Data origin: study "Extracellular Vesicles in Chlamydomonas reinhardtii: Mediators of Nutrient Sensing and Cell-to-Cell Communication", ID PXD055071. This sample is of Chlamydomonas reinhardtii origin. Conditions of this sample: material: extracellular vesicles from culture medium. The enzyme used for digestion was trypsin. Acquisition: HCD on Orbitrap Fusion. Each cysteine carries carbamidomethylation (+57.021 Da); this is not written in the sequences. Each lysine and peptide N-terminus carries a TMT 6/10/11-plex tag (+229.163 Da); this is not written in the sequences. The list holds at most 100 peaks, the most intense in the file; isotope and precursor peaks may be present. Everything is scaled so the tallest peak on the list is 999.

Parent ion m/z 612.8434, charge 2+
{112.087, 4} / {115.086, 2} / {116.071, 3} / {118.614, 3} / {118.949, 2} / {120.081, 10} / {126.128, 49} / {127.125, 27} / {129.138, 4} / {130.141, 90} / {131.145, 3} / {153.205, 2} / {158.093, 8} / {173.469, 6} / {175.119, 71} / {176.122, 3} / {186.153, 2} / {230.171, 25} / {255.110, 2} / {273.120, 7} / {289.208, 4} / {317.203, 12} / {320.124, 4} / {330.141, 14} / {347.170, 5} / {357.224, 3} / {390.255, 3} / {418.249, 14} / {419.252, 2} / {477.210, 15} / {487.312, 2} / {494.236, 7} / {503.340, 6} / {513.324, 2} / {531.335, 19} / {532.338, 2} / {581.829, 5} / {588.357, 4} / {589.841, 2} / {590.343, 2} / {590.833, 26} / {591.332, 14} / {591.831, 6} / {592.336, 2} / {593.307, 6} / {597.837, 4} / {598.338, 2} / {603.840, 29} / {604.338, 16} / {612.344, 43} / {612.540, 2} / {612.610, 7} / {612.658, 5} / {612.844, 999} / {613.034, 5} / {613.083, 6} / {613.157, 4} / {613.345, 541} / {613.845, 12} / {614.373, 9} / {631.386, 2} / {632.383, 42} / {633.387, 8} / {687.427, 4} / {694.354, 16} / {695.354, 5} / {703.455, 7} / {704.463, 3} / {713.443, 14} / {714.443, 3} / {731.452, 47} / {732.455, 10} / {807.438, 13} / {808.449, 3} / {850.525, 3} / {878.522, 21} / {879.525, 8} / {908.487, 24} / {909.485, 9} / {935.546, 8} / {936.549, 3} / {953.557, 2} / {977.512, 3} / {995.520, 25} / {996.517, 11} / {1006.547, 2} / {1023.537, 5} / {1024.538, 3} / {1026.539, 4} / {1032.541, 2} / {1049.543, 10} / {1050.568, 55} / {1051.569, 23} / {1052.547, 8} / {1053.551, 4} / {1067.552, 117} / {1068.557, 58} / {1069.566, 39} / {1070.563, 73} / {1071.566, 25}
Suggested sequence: STITVFGDR (almost certain)
Mods: only the fixed ones
Elemental formula: C51[13C]4H90N13[15N]O17
Error: +0.8 ppm
Bond coverage: 8 of 8
Protein's organism: Chlamydomonas reinhardtii
Stretches of unproven order: none
Assigned peaks:
612.844  precursor++
130.141  reporter ion
175.119  y1
1050.568  b8
126.128  reporter ion
731.452  b5
632.383  b4
603.840  precursor-H2O++
127.125  reporter ion
230.171  cleaved tag
908.487  y8
1051.569  b8 isotope
878.522  b6
531.335  b3
694.354  y6
604.338  precursor-H2O++ isotope
477.210  y4-NH3
330.141  y3-NH3
418.249  b2
713.443  b5-H2O
807.438  y7
317.203  b1
732.455  b5 isotope
120.081  imm. F
909.485  y8 isotope
158.093  y1-NH3
633.387  b4 isotope
935.546  b7
879.525  b6 isotope
494.236  y4
273.120  y2-NH3
703.455  a5
503.340  a3
593.307  y5
695.354  y6 isotope
347.170  y3
289.208  a1
320.124  internal FGD
112.087  imm. R-NH3
129.138  reporter ion
936.549  b7 isotope
850.525  a6
714.443  b5-H2O isotope
390.255  a2
808.449  y7 isotope
131.145  reporter ion
176.122  y1 isotope
704.463  a5 isotope
532.338  b3 isotope
513.324  b3-H2O
419.252  b2 isotope